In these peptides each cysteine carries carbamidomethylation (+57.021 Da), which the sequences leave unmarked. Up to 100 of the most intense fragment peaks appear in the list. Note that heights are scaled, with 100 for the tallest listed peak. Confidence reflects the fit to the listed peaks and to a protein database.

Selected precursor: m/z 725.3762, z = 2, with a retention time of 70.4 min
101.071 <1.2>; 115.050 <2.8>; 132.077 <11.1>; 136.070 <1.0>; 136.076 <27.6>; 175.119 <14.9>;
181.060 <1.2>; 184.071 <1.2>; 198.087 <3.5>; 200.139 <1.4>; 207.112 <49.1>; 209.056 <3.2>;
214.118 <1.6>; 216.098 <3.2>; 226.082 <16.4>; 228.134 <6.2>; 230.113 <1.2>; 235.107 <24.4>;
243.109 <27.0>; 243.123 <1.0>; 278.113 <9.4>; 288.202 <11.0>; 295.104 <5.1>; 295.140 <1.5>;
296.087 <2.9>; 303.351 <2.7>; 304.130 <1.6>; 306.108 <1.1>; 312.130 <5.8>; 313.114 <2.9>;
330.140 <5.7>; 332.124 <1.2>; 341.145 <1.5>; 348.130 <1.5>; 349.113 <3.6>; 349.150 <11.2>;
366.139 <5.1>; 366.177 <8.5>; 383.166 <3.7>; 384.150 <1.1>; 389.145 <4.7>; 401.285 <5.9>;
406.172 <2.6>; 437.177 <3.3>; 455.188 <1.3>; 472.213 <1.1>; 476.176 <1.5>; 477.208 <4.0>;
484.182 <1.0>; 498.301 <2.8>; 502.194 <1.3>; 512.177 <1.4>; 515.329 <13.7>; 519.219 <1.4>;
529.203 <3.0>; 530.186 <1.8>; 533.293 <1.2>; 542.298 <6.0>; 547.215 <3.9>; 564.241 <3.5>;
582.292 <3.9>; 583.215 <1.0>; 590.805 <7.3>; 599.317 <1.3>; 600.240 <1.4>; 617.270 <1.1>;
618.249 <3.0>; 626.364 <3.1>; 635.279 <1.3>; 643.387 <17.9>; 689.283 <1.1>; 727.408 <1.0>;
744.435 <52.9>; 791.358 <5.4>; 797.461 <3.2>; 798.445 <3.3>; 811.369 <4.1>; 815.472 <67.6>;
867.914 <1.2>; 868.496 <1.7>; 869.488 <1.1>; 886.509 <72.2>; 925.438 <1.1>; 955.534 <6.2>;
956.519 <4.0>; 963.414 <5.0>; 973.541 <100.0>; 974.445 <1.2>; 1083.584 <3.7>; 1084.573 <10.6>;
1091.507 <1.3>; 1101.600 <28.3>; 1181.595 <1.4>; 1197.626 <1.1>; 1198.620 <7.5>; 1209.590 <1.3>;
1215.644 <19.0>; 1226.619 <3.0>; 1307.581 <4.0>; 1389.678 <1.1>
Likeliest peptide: AYNQSAATQNLLR [toss-up] / AYNQSAATQNLIR [toss-up]
I/L variants: identical fragment masses.
Precursor neutral mass: 1448.738 Da
Marked peaks (best match):
- y1 +R, 175.119
- y2 +L, 288.202
- y3 +L, 401.285
- y4 +N, 515.329
- y5 +Q, 643.387
- y6 +T, 744.435
- y7 +A, 815.472
- y8 +A, 886.509
- y9 +S, 973.541
- y10 +Q, 1101.600
- y11 +N, 1215.644
- b2 +AY, 235.107
- b3 +N, 349.150
- b4 +Q, 477.208
- b5 +S, 564.241
- b6 +A, 635.279
- y4-17, 498.301
- y5-17, 626.364
- y6-17, 727.408
- y7-18, 797.461
- y7-17, 798.445
- y8-18, 868.496
- y8-17, 869.488
- y9-18, 955.534
- y9-17, 956.519
- y10-18, 1083.584
- y10-17, 1084.573
- y10-18^2+, 542.298
- y11-18, 1197.626
- y11-17, 1198.620
- y11-18^2+, 599.317
- b3-17, 332.124
- b5-17, 547.215
- b6-18, 617.270
- b6-17, 618.249
- b7-17, 689.283
- a2, 207.112
- internal-QS-18, 198.087
- internal-NL-28, 200.139
- internal-QS, 216.098
- internal-NL, 228.134
- internal-TQ, 230.113
- internal-NQ, 243.109
- internal-YN, 278.113
- internal-NQS-18, 312.130
- internal-NQS, 330.140
- internal-YNQ, 406.172
- immonium Q, 101.071
- immonium Y, 136.076

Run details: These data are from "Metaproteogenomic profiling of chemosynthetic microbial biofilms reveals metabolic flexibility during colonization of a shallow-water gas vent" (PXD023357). Sample details: organism: microbial mat metagenome (Epsilon- and Gammaproteobacteria); material: filamentous microbial biofilm; setting: shallow-water marine gas vent, about 3 m depth; extract: total protein, Laemmli buffer and urea, in-gel trypsin digest; method: label-free nanoLC-MS/MS, C18, Q Exactive HF, data-dependent acquisition. Digestion enzyme: trypsin.